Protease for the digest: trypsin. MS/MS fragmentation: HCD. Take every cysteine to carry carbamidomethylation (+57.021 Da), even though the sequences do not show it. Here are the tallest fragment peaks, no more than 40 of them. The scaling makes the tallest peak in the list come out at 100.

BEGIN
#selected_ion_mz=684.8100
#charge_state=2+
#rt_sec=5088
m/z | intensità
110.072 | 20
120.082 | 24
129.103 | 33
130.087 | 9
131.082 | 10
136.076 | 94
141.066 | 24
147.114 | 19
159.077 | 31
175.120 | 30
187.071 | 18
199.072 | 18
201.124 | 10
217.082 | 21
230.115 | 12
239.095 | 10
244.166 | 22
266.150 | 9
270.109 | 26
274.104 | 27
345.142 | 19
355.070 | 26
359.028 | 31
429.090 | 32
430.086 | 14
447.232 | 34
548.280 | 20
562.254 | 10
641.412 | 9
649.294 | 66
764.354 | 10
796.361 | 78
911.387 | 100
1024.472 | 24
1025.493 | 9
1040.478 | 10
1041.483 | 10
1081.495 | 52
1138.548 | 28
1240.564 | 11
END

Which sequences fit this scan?
ASEGLDFSDTNGR (confidence 90%)

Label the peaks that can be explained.
y_1 = 175.12; y_4 = 447.23; y_5 = 562.25; y_6 = 649.29; y_7 = 796.36; y_8 = 911.39; y_9 = 1024.47; y_10 = 1081.50; b_2 = 159.08; b_4 = 345.14; b_2-H2O = 141.07; b_3-H2O = 270.11; a_2 = 131.08; internal EG = 187.07; internal SE-H2O = 199.07; internal SE = 217.08; internal SEG = 274.10; imm(F) = 120.08